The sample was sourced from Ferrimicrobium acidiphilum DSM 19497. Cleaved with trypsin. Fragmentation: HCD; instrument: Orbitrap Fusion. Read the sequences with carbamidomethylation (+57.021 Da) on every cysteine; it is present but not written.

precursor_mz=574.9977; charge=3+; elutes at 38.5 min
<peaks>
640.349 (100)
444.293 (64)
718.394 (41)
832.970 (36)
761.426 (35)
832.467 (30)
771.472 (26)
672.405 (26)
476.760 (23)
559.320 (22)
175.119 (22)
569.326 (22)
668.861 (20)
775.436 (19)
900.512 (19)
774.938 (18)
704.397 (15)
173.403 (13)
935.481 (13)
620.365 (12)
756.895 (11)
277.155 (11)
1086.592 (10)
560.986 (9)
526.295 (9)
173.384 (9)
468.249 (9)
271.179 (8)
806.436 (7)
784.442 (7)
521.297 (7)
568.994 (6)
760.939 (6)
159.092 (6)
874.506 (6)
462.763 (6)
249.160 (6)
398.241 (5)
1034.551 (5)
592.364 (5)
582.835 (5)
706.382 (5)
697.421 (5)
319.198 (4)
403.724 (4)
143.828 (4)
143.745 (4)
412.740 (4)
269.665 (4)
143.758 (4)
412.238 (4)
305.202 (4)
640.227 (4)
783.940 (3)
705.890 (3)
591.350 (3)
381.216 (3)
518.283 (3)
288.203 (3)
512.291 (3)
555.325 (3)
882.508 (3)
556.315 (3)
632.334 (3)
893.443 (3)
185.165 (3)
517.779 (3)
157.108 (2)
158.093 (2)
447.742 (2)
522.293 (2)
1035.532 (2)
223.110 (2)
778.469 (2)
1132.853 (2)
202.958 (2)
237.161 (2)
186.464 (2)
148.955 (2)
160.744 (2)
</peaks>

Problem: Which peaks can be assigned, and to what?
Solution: 157.108 (b2++), 158.093 (y1-NH3), 159.092 (imm W), 175.119 (y1), 269.665 (b4++), 271.179 (y2-NH3), 288.203 (y2), 319.198 (b5++), 403.724 (b6-NH3++), 412.238 (b6++), 412.740 (b6++ isotope), 444.293 (y4), 468.249 (b7-NH3++), 476.760 (b7++), 517.779 (b8-NH3++), 518.283 (b8-NH3++ isotope), 521.297 (b4-NH3), 526.295 (b8++), 559.320 (y5), 568.994 (p-H2O+++), 569.326 (p-NH3+++), 582.835 (b9++), 620.365 (b5-NH3), 640.349 (b10++), 668.861 (b11++), 672.405 (y6), 705.890 (y12++), 718.394 (b12++), 771.472 (y7), 774.938 (b13++), 775.436 (b13++ isotope), 783.940 (y13++), 806.436 (b6-NH3), 882.508 (y8-H2O), 900.512 (y8), 935.481 (b7-NH3), 1034.551 (b8-NH3), 1086.592 (y9)

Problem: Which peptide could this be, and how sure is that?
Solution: {"RRPQVWEVLDGVIR": "99%"}